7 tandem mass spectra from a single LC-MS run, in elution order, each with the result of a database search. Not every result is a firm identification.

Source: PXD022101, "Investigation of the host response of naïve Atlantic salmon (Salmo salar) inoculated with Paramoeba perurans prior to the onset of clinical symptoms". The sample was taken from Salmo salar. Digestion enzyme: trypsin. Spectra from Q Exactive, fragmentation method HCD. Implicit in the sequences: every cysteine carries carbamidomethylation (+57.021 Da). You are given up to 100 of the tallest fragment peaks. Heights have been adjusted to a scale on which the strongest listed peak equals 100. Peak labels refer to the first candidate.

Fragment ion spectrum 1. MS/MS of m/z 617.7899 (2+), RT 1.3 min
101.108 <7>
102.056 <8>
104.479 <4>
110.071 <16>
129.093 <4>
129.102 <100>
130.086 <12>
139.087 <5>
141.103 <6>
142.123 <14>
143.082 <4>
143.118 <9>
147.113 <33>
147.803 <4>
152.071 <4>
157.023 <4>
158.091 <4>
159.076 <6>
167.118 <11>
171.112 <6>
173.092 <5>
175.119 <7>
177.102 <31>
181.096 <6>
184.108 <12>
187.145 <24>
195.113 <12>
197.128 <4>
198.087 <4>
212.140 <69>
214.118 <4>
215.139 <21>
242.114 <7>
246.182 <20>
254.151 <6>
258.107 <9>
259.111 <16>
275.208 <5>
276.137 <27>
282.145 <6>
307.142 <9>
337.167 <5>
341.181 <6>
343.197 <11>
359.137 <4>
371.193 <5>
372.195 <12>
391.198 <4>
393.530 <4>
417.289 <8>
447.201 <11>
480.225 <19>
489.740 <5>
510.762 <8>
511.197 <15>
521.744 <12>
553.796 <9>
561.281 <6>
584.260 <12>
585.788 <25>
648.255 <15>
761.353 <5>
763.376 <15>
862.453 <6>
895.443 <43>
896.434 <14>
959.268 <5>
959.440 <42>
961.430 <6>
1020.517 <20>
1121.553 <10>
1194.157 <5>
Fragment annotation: 147.113 is y1+ +K, 307.142 is y2+ +C, 511.197 is y4+ +GM[+15.9949], 648.255 is y5+ +H, 761.353 is y6+ +I, 959.440 is y8+ +PT, 480.225 is y8++, 276.137 is b2+ +KM[+15.9949], 391.198 is b7++, 129.102 is y1-H2O+, 130.086 is y1-NH3+, 447.201 is y4-CH4SO+, 584.260 is y5-CH4SO+, 895.443 is y8-CH4SO+, 212.140 is b2-CH4SO+, 259.111 is b2-NH3+, 101.108 is a1+, 585.788 is p-CH4SO++, 110.071 is imm(H)
Proposed peptide: KM[+15.9949]PTIHGM[+15.9949]CK
Probability: 0.99
Formula: C50H87N15O15S3
Share of listed intensity explained: 51%
Bonds covered: 7 of 9
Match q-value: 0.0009

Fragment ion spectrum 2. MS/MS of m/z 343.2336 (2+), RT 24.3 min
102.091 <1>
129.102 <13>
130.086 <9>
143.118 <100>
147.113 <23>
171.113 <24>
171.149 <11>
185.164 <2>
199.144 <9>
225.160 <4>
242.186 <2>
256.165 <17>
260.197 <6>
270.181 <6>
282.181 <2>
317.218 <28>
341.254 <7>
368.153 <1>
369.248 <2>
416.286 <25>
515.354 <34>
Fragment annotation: 147.113 is y1+ +K, 260.197 is y2+ +L, 317.218 is y3+ +G, 416.286 is y4+ +V, 515.354 is y5+ +V, 171.113 is b2+ +GL, 270.181 is b3+ +V, 369.248 is b4+ +V, 129.102 is y1-H2O+, 130.086 is y1-NH3+, 143.118 is a2+, 242.186 is a3+, 341.254 is a4+, 171.149 is VV-CO internal, 199.144 is VV internal, 256.165 is VVG internal
Proposed peptide: GLVVGLK
Probability: 0.70
Next best: GIVVGIK (confidence 0.15)

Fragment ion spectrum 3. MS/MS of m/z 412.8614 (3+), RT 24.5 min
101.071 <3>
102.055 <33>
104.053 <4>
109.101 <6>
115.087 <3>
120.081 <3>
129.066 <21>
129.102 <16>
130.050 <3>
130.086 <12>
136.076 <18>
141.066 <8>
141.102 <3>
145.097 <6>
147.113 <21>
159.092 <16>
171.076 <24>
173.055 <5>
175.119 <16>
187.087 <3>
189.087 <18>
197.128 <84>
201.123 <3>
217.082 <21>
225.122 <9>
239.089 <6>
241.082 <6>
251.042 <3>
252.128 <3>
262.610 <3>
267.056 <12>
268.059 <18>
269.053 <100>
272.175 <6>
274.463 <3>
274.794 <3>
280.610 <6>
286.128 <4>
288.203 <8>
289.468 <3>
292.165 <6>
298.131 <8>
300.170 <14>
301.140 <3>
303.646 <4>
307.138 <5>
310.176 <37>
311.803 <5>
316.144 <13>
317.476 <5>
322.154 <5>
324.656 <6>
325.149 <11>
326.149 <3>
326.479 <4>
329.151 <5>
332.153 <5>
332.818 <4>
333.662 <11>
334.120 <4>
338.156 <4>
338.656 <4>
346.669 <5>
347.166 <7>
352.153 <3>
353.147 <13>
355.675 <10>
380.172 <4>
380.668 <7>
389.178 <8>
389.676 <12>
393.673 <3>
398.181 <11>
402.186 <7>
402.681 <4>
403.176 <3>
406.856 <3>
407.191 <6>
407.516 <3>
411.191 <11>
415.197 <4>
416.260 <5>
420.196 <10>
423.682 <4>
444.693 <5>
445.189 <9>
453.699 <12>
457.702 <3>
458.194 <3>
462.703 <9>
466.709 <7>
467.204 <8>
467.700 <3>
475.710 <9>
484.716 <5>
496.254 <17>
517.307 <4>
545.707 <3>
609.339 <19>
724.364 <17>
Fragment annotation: none made
Proposed peptide: unknown

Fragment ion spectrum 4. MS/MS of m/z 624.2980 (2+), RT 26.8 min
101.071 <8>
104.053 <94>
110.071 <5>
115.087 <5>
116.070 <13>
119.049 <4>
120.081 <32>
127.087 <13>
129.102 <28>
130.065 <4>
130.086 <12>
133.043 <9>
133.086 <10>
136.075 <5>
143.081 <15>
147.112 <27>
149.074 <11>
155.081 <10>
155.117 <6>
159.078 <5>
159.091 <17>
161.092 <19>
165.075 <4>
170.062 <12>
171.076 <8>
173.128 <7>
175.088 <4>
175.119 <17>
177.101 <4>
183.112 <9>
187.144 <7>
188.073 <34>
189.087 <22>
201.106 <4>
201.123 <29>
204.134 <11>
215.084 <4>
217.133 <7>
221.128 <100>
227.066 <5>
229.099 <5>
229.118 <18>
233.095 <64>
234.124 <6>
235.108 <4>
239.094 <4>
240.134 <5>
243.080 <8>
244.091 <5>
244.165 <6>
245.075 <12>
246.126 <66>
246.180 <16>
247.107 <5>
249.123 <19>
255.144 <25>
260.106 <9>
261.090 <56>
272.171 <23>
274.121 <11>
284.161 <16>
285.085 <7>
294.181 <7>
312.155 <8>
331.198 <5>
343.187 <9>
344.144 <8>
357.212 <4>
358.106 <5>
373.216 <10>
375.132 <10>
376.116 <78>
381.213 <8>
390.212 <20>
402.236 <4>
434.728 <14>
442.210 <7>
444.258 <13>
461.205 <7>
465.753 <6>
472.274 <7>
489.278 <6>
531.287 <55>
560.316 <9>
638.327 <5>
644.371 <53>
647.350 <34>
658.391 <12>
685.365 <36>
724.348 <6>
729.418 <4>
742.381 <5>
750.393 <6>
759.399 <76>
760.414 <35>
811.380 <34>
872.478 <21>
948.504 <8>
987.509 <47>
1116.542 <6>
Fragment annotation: 147.112 is y1+ +K, 244.165 is y2+ +P, 872.478 is y7+, 987.509 is y8+ +D, 1116.542 is y9+ +E, 261.090 is b2+ +ME, 376.116 is b3+ +D, 129.102 is y1-H2O+, 130.086 is y1-NH3+, 243.080 is b2-H2O+, 358.106 is b3-H2O+, 233.095 is a2+, 104.053 is imm(M)
Proposed peptide: MEDKENEKPK
Probability: 0.40

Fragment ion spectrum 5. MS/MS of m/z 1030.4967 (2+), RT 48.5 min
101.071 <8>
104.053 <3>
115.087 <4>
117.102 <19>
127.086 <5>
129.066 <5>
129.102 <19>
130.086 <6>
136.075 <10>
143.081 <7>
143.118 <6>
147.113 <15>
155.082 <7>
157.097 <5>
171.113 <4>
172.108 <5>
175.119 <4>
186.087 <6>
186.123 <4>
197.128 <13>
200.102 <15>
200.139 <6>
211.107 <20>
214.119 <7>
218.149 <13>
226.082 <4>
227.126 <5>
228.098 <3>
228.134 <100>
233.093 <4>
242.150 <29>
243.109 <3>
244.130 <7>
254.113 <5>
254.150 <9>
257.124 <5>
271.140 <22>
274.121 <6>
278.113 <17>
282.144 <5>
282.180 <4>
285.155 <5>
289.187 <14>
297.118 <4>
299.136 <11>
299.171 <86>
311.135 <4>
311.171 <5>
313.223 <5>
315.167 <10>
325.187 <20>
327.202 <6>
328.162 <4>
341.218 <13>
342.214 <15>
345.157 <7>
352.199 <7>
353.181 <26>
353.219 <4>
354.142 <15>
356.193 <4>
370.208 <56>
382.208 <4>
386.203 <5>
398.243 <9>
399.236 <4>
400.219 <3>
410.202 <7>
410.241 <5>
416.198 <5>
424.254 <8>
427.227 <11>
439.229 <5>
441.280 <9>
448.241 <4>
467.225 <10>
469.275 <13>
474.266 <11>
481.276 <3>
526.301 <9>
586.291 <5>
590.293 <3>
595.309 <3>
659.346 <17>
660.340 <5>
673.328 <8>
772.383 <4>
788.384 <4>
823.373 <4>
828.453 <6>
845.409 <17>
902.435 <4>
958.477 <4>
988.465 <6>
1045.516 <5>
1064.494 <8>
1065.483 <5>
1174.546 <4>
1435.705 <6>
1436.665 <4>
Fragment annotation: none made
Proposed peptide: unknown

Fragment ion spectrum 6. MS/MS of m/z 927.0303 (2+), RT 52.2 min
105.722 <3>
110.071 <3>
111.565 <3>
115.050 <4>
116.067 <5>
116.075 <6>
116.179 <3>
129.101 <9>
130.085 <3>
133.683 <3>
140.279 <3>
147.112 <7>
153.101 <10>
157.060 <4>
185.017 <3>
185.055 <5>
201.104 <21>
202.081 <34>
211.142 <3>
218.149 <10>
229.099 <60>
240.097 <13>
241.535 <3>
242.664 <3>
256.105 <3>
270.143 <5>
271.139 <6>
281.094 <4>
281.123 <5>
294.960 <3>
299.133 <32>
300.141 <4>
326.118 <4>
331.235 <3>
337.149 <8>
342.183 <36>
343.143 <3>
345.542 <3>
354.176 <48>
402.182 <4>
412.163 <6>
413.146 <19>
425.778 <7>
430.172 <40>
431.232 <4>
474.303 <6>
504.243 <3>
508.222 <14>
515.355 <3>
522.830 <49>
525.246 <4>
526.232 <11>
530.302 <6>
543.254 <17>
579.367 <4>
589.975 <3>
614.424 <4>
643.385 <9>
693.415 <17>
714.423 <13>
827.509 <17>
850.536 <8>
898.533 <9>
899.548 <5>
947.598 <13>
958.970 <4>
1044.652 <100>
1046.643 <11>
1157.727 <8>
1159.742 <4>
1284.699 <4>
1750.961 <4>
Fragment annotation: none made
Proposed peptide: no peptide assigned

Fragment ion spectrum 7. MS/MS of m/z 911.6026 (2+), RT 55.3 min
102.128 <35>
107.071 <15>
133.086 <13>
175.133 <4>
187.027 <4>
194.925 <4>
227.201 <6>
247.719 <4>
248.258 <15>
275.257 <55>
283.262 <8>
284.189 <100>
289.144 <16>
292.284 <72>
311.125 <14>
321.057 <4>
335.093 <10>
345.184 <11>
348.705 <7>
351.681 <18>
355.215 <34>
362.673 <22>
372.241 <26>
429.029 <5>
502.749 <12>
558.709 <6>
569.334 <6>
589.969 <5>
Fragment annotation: none made
Proposed peptide: unassigned